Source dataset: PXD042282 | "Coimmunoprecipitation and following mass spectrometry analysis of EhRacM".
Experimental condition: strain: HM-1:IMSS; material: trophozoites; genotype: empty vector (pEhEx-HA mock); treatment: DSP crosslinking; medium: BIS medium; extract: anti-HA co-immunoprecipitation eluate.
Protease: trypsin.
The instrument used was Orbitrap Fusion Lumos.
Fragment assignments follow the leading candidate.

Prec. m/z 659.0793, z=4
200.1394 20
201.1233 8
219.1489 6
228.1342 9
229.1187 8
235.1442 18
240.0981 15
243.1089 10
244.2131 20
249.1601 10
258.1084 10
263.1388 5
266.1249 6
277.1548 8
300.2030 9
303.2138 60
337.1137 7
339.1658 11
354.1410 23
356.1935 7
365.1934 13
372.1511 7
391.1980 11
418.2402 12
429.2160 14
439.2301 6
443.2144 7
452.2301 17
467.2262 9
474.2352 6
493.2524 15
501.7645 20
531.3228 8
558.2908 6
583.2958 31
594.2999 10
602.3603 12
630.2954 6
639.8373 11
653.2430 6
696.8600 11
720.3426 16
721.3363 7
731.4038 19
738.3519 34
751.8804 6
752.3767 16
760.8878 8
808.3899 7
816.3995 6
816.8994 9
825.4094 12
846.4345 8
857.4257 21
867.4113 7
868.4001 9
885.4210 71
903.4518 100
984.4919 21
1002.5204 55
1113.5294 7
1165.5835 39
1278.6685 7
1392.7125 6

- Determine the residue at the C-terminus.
  Arginine, written R.

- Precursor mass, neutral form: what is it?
  2632.288 Da, from (m/z − 1.00728) × 4.

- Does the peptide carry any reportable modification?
  No, none to report.

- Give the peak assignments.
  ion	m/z
a(2)	200.14
int(VE-CO)	201.12
b(2)	228.13
int(VE)	229.12
int(YV-CO)	235.14
int(EQ-H2O)	240.10
int(QN)	243.11
int(LY-CO)	249.16
int(EQ)	258.11
int(YV)	263.14
int(HQ)	266.12
int(LY)	277.15
y(2)	303.21
int(EQN-H2O)	354.14
int(QNL)	356.19
b(3)	365.19
int(EQN)	372.15
int(NLY)	391.20
y(3)	418.24
b(8)++	443.21
y(8)++	452.23
b(4)	493.25
y(9)++	501.76
y(4)	531.32
y(10)++	583.30
b(5)	594.30
y(5)	602.36
y(11)++	639.84
y(12)++	696.86
b(7)-H2O	720.34
y(6)	731.40
b(7)	738.35
y(13)-H2O++	751.88
y(13)-NH3++	752.38
y(13)++	760.89
b(14)++	816.40
y(14)-NH3++	816.90
y(14)++	825.41
y(7)	846.43
a(8)	857.43
b(8)-H2O	867.41
b(8)-NH3	868.40
b(8)	885.42
y(8)	903.45
b(9)	984.49
y(9)	1002.52
b(10)	1113.53
y(10)	1165.58
y(11)	1278.67
y(12)	1392.71

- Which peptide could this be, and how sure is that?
  NLHQTSGFVEQNLYVGDEAIDKR
Assignment confidence: 0.99

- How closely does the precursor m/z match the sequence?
  Error 0.0 ppm vs. calculated m/z 659.0793.

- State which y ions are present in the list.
  y2, y3, y4, y5, y6, y7, y8, y9, y10, y11, y12, y13 and y14.